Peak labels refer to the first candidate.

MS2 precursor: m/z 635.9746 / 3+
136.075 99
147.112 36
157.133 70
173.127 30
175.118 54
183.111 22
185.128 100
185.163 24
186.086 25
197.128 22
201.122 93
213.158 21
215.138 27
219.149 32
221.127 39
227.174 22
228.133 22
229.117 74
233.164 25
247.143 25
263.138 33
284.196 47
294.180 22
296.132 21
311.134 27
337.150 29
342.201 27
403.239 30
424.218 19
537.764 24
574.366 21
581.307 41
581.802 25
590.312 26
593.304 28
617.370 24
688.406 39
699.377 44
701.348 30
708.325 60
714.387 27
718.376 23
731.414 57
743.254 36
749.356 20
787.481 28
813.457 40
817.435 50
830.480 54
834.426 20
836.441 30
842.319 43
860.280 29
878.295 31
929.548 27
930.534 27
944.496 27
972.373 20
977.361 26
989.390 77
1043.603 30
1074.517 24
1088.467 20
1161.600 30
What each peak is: y(1) 175.12, y(3) 403.24, y(5) 617.37, y(6) 731.41, y(7) 830.48, y(8) 929.55, b(8) 878.30, b(9) 977.36, y(6)-NH3 714.39, y(7)-NH3 813.46, b(8)-H2O 860.28
Candidate peptides:
1) QSSGENC(+57.02)DVVVNTLGK(+43.01)R | 40%
Measured neutral mass: 1904.902 Da

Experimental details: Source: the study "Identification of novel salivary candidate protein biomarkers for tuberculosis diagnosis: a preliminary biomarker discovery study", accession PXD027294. The sample originates from Homo sapiens. Conditions of this sample: material: saliva. Digestion enzyme: trypsin. Instrument: Q Exactive, HCD.